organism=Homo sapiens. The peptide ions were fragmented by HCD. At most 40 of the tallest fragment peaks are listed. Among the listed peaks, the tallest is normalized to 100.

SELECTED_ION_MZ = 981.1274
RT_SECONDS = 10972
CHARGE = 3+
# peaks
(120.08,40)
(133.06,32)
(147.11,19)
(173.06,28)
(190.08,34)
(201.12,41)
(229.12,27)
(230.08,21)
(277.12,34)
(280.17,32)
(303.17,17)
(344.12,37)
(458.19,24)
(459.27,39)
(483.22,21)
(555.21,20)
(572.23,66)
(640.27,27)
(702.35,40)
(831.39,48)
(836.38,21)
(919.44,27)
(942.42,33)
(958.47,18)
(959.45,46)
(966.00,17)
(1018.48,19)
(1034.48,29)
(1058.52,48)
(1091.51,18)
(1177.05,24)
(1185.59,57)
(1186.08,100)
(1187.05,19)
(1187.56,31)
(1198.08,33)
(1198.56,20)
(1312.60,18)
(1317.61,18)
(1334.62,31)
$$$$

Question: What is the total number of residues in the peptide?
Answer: 26 residues long.

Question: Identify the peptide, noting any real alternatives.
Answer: DINDNPPTC(+57.02)PSPVTVFEVQENERLGN
Reliability: confident, 99%

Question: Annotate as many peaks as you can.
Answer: 120.08 -> imm. F | 133.06 -> y1 | 173.06 -> y2-NH3 | 190.08 -> y2 | 201.12 -> a2 | 229.12 -> b2 | 230.08 -> int ND | 277.12 -> int FE | 303.17 -> y3 | 344.12 -> int NDN | 458.19 -> b4 | 459.27 -> y4 | 555.21 -> b5-NH3 | 572.23 -> b5 | 640.27 -> int PPTC(+57.02)PS | 702.35 -> y6 | 831.39 -> y7 | 942.42 -> y8-NH3 | 959.45 -> y8 | 1058.52 -> y9 | 1177.05 -> y21-NH3++ | 1187.56 -> y10 | 1317.61 -> y11-NH3 | 1334.62 -> y11

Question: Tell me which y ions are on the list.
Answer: y1, y2, y3, y4, y6, y7, y8, y9, y10 and y11.

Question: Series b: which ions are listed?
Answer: b2, b4 and b5.

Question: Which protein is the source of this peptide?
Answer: Cadherin-17 (CDH17, Q12864), residues 332 to 357.

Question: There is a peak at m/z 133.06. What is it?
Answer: What appears at m/z 133.06 is y1, namely the last residue (N), charge 1+.